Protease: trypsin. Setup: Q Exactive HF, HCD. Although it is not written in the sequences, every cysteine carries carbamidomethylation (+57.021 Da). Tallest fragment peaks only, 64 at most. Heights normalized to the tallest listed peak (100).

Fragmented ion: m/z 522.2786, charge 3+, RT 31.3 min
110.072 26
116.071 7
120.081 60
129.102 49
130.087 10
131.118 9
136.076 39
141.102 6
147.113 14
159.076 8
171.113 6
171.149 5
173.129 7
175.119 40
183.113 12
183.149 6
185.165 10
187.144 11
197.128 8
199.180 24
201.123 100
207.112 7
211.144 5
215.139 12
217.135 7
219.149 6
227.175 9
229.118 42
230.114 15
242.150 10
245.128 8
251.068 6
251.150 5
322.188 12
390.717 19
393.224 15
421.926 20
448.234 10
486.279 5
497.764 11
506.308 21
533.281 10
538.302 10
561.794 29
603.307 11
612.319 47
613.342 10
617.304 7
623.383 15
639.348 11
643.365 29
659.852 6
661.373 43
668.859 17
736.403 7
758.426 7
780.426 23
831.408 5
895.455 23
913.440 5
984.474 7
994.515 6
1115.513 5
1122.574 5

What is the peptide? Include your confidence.
DLLTGAVDHHIAFR (prob. 99%)

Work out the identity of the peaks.
110.07,immonium H
120.08,immonium F
159.08,internal-TG
171.11,internal-AV
175.12,y1
187.14,internal-LT-CO
197.13,internal-LT-H2O
199.18,internal-LL-CO
201.12,a2
215.14,internal-LT
227.18,internal-LL
229.12,b2
230.11,internal-TGA
251.15,internal-HI
322.19,y2
390.72,y6++
393.22,y3
448.23,y7++
497.76,y8++
506.31,y4
533.28,y9++
561.79,y10++
603.31,y11-H2O++
612.32,y11++
643.37,y5
659.85,y12-H2O++
668.86,y12++
780.43,y6
895.46,y7
994.52,y8
1122.57,y10

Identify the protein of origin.
Uncharacterized protein (PMEA_00012008, A0AAU9WU19, Pocillopora meandrina), residues 69 to 82 (other genes whose proteins hold it: 1).

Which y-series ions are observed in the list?
y1, y2, y3, y4, y5, y6, y7, y8, y9, y10, y11 and y12.

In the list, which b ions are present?
b2.

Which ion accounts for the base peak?
Peak at m/z 201.123, assigned a2: the first 2 residues (DL), charge 1+, minus CO.